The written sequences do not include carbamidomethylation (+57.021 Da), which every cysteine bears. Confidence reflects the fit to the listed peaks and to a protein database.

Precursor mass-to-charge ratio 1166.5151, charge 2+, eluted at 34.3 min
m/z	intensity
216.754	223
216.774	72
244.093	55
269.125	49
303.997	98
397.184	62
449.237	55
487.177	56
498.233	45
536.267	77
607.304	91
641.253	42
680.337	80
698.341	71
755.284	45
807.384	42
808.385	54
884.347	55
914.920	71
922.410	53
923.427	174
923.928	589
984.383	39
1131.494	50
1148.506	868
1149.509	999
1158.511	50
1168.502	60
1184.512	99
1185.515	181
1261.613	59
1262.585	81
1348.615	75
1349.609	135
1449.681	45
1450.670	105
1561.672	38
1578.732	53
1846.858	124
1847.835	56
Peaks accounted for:
449.237 → y5
536.267 → y6 +S
607.304 → y7 +A
807.384 → y9 +AE
922.410 → y10 +D
1148.506 → y12 +PE
1348.615 → y14 +SI
1449.681 → y15 +T
923.427 → y19 2+
244.093 → b3 +GDA
487.177 → b6 +AGD
641.253 → b8 +PG
1184.512 → b13
914.920 → y19-NH3 2+
269.125 → internal PGN
397.184 → internal PGNQ
498.233 → internal PGNQT
1149.509 → y12 isotope
Proposed peptides: {"GDAAGDPGNQTSIPEDAEASGGSTK": "almost certain"}
Elemental formula: C92H146N28O43 | Bond coverage: 11 of 24 | Taxon: Bos taurus | Neutral mass: 2331.016 Da | Order not shown by the fragments: G1-A3, A4-D6, P7-G8, N9-Q10, S12-I13, P14-E15, A17-E18, G21-K25

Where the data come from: Source species: Bos taurus. Recorded for this sample: material: testes parenchyma. Protein cleavage by trypsin. Fragmentation was carried out by HCD, with Q Exactive as the instrument.